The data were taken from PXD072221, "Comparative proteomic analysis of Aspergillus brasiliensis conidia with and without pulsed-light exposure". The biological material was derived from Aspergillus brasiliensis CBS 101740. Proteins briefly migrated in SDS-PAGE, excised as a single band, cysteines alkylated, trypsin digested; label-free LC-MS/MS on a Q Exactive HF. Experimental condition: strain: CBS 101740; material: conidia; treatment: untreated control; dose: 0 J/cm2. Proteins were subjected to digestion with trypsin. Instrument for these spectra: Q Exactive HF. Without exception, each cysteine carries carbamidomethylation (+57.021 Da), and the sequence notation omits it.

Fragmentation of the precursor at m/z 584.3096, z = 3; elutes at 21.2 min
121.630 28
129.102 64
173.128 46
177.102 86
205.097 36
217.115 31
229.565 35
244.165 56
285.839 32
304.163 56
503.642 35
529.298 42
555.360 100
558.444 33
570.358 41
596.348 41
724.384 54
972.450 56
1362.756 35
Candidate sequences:
#1 GFVNEFGNSTKPTKPK: 90%
Elemental formula: C79H123N21O24; Calculated monoisotopic mass: 1749.9050 Da; Bonds covered: 5 of 15; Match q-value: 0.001; Source protein: Zn(2)-C6 fungal-type domain-containing protein (ASPBRDRAFT_53986, A0A1L9UQG1); Residues: 338-353; Organism: Aspergillus brasiliensis; Order taken from the database: G1-F2, N4-F6, G7-K11, P12-K14, P15-K16
What each peak is: 129.102 is y_1-H2O+; 177.102 is a_2+; 205.097 is b_2+; 244.165 is y_2+; 304.163 is b_3+; 529.298 is y_10++; 570.358 is y_5+; 724.384 is y_13++